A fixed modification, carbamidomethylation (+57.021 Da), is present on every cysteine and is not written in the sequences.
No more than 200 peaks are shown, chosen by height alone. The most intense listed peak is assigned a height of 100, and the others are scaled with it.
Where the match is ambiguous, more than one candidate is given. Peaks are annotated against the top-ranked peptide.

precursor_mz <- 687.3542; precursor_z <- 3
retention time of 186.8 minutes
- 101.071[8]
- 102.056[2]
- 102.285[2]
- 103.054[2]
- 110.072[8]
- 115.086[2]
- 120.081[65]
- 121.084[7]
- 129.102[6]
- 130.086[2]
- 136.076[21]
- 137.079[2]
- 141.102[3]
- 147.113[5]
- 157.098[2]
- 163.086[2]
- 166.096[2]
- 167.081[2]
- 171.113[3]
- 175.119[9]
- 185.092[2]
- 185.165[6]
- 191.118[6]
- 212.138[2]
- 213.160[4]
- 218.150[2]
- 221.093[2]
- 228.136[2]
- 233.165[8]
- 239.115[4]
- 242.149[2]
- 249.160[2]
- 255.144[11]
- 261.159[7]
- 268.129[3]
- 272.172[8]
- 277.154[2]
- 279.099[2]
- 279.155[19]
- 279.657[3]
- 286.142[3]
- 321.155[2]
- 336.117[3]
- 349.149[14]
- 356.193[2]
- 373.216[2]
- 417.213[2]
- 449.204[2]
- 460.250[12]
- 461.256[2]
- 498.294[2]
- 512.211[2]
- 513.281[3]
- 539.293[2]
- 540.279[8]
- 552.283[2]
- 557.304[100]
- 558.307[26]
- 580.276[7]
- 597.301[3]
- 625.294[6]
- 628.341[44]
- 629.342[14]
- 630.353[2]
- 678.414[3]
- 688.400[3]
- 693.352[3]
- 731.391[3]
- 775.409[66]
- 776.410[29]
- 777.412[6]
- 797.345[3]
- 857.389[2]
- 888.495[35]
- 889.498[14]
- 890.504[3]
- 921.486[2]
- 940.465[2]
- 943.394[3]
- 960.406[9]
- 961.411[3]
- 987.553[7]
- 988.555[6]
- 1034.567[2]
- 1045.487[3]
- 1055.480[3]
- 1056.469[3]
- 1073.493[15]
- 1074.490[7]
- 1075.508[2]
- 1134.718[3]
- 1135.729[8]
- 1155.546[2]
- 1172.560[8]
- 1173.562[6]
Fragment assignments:
m/z 175.12: y1 +R
m/z 272.17: y2 +P
m/z 373.22: y3 +T
m/z 460.25: y4 +S
m/z 557.30: y5 +P
m/z 279.16: y5++
m/z 628.34: y6 +A
m/z 775.41: y7 +F
m/z 888.50: y8 +L
m/z 987.55: y9 +V
m/z 221.09: b2 +YG
m/z 349.15: b3 +Q
m/z 512.21: b4 +Y
m/z 625.29: b5 +L
m/z 960.41: b8 +YDG
m/z 1073.49: b9 +L
m/z 1172.56: b10 +V
m/z 255.14: y2-NH3
m/z 356.19: y3-NH3
m/z 539.29: y5-H2O
m/z 540.28: y5-NH3
m/z 1055.48: b9-H2O
m/z 1056.47: b9-NH3
m/z 1155.55: b10-NH3
m/z 321.16: a3
m/z 597.30: a5
m/z 157.10: internal PS-CO
m/z 167.08: internal PS-H2O
m/z 171.11: internal GL
m/z 185.09: internal PS
m/z 185.17: internal LV-CO
m/z 213.16: internal LV
m/z 233.17: internal LF-CO
m/z 249.16: internal YL-CO
m/z 261.16: internal LF
m/z 277.15: internal YL
m/z 279.10: internal YD
m/z 286.14: internal DGL
m/z 336.12: internal YDG
m/z 449.20: internal LYDG
m/z 101.07: Q immonium
m/z 120.08: F immonium
m/z 136.08: Y immonium
m/z 121.08: F immonium isotope
m/z 137.08: Y immonium isotope
m/z 279.66: y5++ isotope
m/z 461.26: y4 isotope
m/z 558.31: y5 isotope
m/z 629.34: y6 isotope
m/z 776.41: y7 isotope
m/z 777.41: y7 2nd isotope
m/z 889.50: y8 isotope
m/z 890.50: y8 2nd isotope
m/z 961.41: b8 isotope
m/z 988.56: y9 isotope
m/z 1074.49: b9 isotope
m/z 1173.56: b10 isotope
Sequence: YGQYLYDGLVLFAPSTPR [high, 99%]
Elemental formula: C98H142N22O27 | Matched intensity: 85% | Bond coverage: 14 of 17 | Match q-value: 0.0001 | Neutral mass: 2059.041 Da | Residues the ladder does not order: Y1-G2, Y6-G8

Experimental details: The digesting enzyme was trypsin. Tandem mass spectra were obtained on Q Exactive.